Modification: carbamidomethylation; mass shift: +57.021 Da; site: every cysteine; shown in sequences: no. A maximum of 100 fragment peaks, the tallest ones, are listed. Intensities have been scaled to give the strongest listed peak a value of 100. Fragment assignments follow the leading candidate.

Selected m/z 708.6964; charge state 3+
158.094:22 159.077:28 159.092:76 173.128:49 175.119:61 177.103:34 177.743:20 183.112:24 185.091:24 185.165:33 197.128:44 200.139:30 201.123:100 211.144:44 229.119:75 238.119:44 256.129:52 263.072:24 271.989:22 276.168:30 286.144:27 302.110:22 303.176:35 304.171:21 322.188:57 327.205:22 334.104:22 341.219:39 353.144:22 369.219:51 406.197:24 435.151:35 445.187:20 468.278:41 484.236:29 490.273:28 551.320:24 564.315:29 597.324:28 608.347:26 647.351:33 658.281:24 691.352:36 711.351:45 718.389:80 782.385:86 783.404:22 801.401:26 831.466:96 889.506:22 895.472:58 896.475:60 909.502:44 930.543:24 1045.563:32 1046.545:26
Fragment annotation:
- y1 +R, 175.119
- y2 +F, 322.188
- y4 +LE, 564.315
- y5 +M[+15.9949], 711.351
- y6 +A, 782.385
- y7 +L, 895.472
- b2 +ID, 229.119
- b5 +PSA, 484.236
- b6 +I, 597.324
- y1-NH3, 158.094
- y5-CH4SO, 647.351
- y6-CH4SO, 718.389
- y8-CH4SO, 930.543
- y9-CH4SO, 1045.563
- a2, 201.123
- int. PSA-H2O, 238.119
- int. PSA, 256.129
- y7 13C, 896.475
Best hit: IDPSAIVTAM[+15.9949]DVLAM[+15.9949]LEFR
Certainty: 0.99
Modifications: oxidation on M10 and oxidation on M15 | Monoisotopic mass: 2123.0643 Da | Precursor error: +1.5 ppm | Cleavages seen: 9 of 18 | Protein: Transcriptional regulator (GntR family) (Rmet_0833, Q1LQ57) | Position in protein: 118-136 | Species: Cupriavidus metallidurans

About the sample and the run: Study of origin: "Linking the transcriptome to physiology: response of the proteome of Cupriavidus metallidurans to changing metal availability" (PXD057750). Species sampled: Cupriavidus metallidurans CH34. Sample details: medium: Tris-buffered mineral salt medium with sodium gluconate. Peptides were produced with trypsin as the protease. Fragmentation was carried out by HCD, with Orbitrap Exploris 480 as the instrument.